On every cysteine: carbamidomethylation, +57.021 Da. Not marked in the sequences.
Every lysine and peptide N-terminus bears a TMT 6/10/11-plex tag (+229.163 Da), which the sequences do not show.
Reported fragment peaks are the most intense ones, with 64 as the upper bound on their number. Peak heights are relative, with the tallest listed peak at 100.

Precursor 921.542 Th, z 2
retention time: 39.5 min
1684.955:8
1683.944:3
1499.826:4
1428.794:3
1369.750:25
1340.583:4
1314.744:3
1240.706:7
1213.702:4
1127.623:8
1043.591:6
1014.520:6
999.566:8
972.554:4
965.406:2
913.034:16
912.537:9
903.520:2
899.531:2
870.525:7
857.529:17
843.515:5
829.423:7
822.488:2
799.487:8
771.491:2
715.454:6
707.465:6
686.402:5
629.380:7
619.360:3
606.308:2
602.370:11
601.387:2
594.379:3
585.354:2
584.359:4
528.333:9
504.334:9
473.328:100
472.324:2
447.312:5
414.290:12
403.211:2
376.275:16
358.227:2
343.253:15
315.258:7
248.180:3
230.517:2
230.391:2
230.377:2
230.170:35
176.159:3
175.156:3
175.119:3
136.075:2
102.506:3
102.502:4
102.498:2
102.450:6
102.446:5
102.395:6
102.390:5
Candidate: LANTGLAEQLEPK, probability 0.99
Mods: only the fixed ones
Formula: C76[13C]8H142N18[15N]2O25
Monoisotopic mass: 1841.0664 Da
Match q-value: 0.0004
Source protein: Molybdate ABC transporter substrate-binding protein (modA, A0A6P1ZBT7)
Location: 156-168
Cleavage: one end was not made by the enzyme
Residues the ladder does not order: none
Marked peaks:
230.170  intact tag
315.258  a1
343.253  b1
376.275  y1
414.290  b2
473.328  y2
528.333  b3
584.359  y3-18
601.387  a4
602.370  y3
629.380  b4
686.402  b5
715.454  y4
771.491  a6
799.487  b6
843.515  y5
870.525  b7
912.537  p-18^2+
913.034  p-17^2+
972.554  y6
999.566  b8
1043.591  y7
1127.623  b9
1213.702  y9
1240.706  b10
1314.744  y10
1369.750  b11
1428.794  y11
1499.826  y12

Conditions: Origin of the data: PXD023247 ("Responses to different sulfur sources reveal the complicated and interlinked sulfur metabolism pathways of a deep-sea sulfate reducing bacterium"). The sample comes from Oceanidesulfovibrio marinus. Experimental condition: run type: fraction series; strain: CS1; material: cells. Proteolytic enzyme: trypsin. Fragmentation was carried out by HCD, with Q Exactive Plus as the instrument.